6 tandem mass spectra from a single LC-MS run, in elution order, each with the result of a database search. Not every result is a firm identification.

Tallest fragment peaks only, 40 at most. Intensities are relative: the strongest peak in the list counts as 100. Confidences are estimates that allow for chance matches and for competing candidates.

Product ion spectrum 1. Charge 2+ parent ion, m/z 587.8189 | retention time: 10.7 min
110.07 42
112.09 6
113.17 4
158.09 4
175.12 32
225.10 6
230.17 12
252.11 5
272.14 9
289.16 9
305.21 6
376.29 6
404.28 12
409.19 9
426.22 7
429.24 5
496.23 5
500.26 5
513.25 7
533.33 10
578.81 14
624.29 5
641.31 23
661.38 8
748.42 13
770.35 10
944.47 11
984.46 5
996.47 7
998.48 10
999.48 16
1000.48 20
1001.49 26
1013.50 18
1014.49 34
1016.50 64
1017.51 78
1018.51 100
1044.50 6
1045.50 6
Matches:
1. (tmtpro)-VEQSHNR selected as M+1, probability 0.99
Mods: a TMTpro tag on the N-terminus
Calculated monoisotopic mass: 1172.6223 Da
Intensity explained: 36%
Order taken from the database: none
Interpreted peaks:
110.07  imm. H
175.12  y1
641.31  y5
578.81  prec-NH3^2+
748.42  b4
404.28  b1
770.35  y6
533.33  b2
409.19  y3-NH3
289.16  y2
272.14  y2-NH3
661.38  b3
426.22  y3
513.25  y4
112.09  imm. R-NH3
305.21  cleaved tag
376.29  a1
496.23  y4-NH3
500.26  b6^2+
624.29  y5-NH3
158.09  y1-NH3

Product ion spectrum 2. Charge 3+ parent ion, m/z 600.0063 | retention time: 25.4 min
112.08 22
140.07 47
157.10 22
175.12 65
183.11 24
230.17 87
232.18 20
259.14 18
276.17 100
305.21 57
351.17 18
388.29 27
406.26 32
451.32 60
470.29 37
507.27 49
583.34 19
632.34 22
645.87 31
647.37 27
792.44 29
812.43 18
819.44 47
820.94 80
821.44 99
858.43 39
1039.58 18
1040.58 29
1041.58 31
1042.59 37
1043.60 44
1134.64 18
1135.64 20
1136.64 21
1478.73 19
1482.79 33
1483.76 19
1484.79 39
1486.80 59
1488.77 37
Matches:
1. (tmtpro)-SDK(tmtpro)PEQVETR selected as M+1, probability 0.99
Mods: a TMTpro tag on the N-terminus and a TMTpro tag on K3
Calculated monoisotopic mass: 1795.9925 Da
Intensity explained: 31%
Order taken from the database: S1-D2, P4-E5, V7-E8
Interpreted peaks:
276.17  y2
175.12  y1
305.21  cleaved tag
507.27  b2
858.43  y7
470.29  b3^2+
645.87  y8^2+
647.37  b6^2+
632.34  y5
583.34  b5^2+
259.14  y2-NH3

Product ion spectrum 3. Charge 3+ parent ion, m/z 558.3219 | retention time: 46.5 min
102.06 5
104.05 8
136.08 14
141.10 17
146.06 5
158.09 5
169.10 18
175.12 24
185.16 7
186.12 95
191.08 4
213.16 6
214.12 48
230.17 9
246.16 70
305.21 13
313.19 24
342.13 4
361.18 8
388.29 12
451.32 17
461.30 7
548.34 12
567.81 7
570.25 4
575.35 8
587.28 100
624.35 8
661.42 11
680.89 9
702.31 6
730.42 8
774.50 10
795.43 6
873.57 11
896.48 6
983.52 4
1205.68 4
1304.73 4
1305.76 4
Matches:
1. NVVLIK(tmtpro)DPEDAR, probability 0.99
Mods: a TMTpro tag on K6
Calculated monoisotopic mass: 1671.9480 Da
Intensity explained: 76%
Order taken from the database: N1-V2, P8-E9
Interpreted peaks:
587.28  y5
186.12  a2
246.16  y2
214.12  b2
313.19  b3
175.12  y1
305.21  cleaved tag
548.34  K(tmtpro)D internal
661.42  IK(tmtpro)D internal
774.50  LIK(tmtpro)D internal
680.89  y9^2+
624.35  y8^2+
361.18  y3
730.42  y10^2+
185.16  VL-CO internal
567.81  y7^2+
213.16  VL internal
702.31  y6
158.09  y1-NH3
102.06  imm. E
342.13  DPE internal
570.25  y5-NH3

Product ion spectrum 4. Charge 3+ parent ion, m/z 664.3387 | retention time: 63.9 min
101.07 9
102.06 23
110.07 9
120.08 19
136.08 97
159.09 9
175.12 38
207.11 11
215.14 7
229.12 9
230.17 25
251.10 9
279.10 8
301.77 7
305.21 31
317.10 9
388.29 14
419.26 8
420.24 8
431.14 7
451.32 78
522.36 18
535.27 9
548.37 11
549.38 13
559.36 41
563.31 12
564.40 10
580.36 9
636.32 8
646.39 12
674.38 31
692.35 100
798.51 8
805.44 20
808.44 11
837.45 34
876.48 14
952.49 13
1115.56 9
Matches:
1. (tmtpro)-NSGEIAYDYN(deam)GTLIR, probability 0.99
Mods: a TMTpro tag on the N-terminus and deamidation on N10
Calculated monoisotopic mass: 1989.9968 Da
Intensity explained: 58%
Order taken from the database: S2-G3, Y7-D8, G11-I14
Interpreted peaks:
692.35  b4
136.08  imm. Y
559.36  y5
175.12  y1
837.45  y7
674.38  y6
305.21  cleaved tag
102.06  imm. E
805.44  b5
876.48  b6
563.31  b3
251.10  YD-CO internal
419.26  b1
279.10  YD internal
215.14  TL internal

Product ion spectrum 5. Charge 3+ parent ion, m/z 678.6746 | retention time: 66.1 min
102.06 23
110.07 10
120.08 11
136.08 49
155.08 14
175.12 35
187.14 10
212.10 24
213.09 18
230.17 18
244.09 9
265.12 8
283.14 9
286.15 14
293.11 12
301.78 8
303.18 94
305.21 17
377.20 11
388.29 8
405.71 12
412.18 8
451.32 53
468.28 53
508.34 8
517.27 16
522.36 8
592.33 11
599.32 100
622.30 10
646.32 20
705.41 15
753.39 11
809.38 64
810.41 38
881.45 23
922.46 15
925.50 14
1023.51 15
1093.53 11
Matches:
1. (tmtpro)-YMPGGAETIYEVDQR selected as M+1, probability 0.99
Mods: a TMTpro tag on the N-terminus
Calculated monoisotopic mass: 2031.9896 Da
Intensity explained: 75%
Order taken from the database: P3-G4, V12-D13
Interpreted peaks:
599.32  b2
303.18  y2
809.38  y6
468.28  b1
136.08  imm. Y
810.41  b5
175.12  y1
212.10  PGG internal
881.45  b6
102.06  imm. E
646.32  y5
305.21  cleaved tag
517.27  y4
1023.51  y8
922.46  y7
155.08  PG internal
286.15  y2-NH3
293.11  YE internal
1093.53  b8-H2O
753.39  b4
244.09  DQ internal
283.14  PGGA internal
412.18  PGGAE internal
265.12  YE-CO internal

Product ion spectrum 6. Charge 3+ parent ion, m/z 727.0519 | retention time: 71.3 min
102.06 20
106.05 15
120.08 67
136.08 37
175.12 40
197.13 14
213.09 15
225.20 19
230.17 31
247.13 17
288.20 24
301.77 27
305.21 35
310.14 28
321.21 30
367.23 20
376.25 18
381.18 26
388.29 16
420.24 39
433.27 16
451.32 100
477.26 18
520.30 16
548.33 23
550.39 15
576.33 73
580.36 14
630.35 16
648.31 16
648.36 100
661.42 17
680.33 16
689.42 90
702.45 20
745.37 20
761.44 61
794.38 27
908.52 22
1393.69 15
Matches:
1. (tmtpro)-N(deam)GVIPPDATTLNYVENR selected as M+1, probability 0.40
2. something else, probability 0.60
Interpreted peaks:
689.42  b4
576.33  b3
175.12  y1
420.24  b1
136.08  imm. Y
305.21  cleaved tag
310.14  PPD internal
794.38  y6
381.18  PPDA internal
548.33  a3
102.06  imm. E
367.23  GVIP internal
745.37  y13^2+
477.26  b2
661.42  a4
680.33  y5
648.31  y11^2+

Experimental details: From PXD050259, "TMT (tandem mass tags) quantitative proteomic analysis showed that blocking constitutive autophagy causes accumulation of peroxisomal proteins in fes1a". Sample organism: Arabidopsis thaliana. Sample details: material: seedlings; medium: MS solid medium. Digestion: trypsin. MS2 spectra: HCD, acquired on Q Exactive HF.